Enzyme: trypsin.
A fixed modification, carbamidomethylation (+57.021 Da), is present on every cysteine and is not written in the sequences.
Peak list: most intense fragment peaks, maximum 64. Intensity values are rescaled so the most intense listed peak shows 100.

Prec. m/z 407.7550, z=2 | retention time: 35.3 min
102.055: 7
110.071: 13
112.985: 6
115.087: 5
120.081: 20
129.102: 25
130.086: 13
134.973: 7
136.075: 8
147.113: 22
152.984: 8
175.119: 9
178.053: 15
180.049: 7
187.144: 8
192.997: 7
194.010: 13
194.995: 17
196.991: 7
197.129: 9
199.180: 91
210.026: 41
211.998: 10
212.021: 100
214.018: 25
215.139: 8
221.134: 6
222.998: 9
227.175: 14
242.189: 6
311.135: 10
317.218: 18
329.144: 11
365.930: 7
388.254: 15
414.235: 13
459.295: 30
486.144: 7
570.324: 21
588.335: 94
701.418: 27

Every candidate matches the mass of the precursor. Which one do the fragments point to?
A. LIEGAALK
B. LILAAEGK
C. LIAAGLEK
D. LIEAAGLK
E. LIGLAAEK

Candidate D: LIEAAGLK. In terms of matched b and y ions, the counts are 5 for A, 4 for B, 4 for C, 7 for D and 4 for E.

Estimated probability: 99%
What each peak is: [(147.11, "y1 +K"), (317.22, "y3 +GL"), (388.25, "y4 +A"), (459.30, "y5 +A"), (588.34, "y6 +E"), (701.42, "y7 +I"), (227.18, "b2 +LI"), (129.10, "y1-H2O"), (130.09, "y1-NH3"), (570.32, "y6-H2O"), (199.18, "a2"), (329.14, "internal-EAAG"), (102.06, "immonium E")]